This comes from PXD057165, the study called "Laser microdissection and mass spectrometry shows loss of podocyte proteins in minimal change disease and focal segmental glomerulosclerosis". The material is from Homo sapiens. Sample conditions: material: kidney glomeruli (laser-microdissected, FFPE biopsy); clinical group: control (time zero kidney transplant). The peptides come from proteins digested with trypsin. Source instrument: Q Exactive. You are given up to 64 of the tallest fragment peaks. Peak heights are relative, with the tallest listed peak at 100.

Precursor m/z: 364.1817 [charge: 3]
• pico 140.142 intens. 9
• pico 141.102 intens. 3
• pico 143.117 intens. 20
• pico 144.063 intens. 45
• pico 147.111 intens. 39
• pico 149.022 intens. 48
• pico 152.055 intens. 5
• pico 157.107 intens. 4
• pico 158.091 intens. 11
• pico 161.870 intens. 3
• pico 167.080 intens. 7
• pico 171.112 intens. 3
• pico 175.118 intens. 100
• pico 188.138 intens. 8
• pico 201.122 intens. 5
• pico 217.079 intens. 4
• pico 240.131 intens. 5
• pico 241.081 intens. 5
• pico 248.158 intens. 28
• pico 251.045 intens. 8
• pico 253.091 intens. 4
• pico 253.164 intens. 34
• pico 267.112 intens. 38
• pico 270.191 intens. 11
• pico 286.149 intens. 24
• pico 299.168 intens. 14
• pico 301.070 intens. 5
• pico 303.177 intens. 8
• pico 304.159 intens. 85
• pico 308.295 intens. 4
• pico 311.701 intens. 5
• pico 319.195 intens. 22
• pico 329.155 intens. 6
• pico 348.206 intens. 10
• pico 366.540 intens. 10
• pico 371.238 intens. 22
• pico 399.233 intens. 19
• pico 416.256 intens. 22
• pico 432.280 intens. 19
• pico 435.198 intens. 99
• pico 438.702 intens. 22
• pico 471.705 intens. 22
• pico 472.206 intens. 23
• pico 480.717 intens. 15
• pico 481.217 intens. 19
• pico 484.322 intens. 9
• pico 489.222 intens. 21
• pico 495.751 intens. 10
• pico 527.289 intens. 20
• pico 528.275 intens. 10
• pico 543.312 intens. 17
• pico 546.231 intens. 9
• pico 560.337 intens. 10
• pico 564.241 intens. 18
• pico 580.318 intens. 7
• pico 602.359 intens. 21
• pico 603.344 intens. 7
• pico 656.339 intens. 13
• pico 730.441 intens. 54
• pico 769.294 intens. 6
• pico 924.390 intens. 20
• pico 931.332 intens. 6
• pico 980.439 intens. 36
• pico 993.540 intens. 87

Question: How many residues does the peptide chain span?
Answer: The peptide has 8 residues.

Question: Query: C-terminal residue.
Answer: Arginine, written R.

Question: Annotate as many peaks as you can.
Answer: 175.118 -> y1 +R, 304.159 -> y2 +E, 435.198 -> y3 +M, 564.241 -> y4 +E, 489.222 -> y7 2+ +REQ, 270.191 -> b2 +LR, 399.233 -> b3 +E, 527.289 -> b4 +Q, 656.339 -> b5 +E, 157.107 -> y1-H2O, 158.091 -> y1-NH3, 286.149 -> y2-H2O, 546.231 -> y4-H2O, 480.717 -> y7-NH3 2+, 253.164 -> b2-NH3, 371.238 -> a3

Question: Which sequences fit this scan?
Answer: LREQEMER
Confidence: 99%

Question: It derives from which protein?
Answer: Pleckstrin homology-like domain family B member 1 (PHLDB1, Q86UU1), residues 601 to 608; number of other genes with the same peptide: 1.

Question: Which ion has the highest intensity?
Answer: Identity of m/z 175.118: y1 - the last residue (R), charge 1+.

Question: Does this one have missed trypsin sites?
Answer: Uncut after R2; total 1.

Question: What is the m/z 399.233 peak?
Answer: Ion b3 is the peak at m/z 399.233: the first 3 residues (LRE), charge 1+.